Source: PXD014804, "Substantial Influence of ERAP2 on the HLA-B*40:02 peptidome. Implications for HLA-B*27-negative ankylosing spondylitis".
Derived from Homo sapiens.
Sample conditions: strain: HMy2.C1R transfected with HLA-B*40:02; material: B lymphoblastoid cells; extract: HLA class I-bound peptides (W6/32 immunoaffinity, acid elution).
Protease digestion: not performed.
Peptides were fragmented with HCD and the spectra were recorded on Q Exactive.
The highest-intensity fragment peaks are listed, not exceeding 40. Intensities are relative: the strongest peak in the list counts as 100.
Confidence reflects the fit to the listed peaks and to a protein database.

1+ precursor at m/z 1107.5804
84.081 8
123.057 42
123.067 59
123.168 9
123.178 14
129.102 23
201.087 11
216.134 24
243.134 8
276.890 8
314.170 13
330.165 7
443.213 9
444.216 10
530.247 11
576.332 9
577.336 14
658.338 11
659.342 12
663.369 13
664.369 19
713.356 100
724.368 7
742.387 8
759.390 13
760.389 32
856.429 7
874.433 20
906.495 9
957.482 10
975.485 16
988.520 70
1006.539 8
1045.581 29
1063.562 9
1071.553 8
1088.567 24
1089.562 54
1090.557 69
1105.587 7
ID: SGGKNSKKSQS
Confidence: 0.85
Also possible: -
PTMs: none
Theoretical neutral mass: 1106.5680 Da
Mass error: +4.6 ppm
Matched intensity: 27%
Bonds covered: 4 of 10
Order not shown by the fragments: S1-G3, K4-N5, K8-S11
Assignments: imm(K-NH3) 84.081 | b5 444.216 | y5 577.336 | b7 659.342 | y6 664.369 | y7-H2O 760.389 | y8 906.495 | precursor-H2O 1089.562 | precursor-NH3 1090.557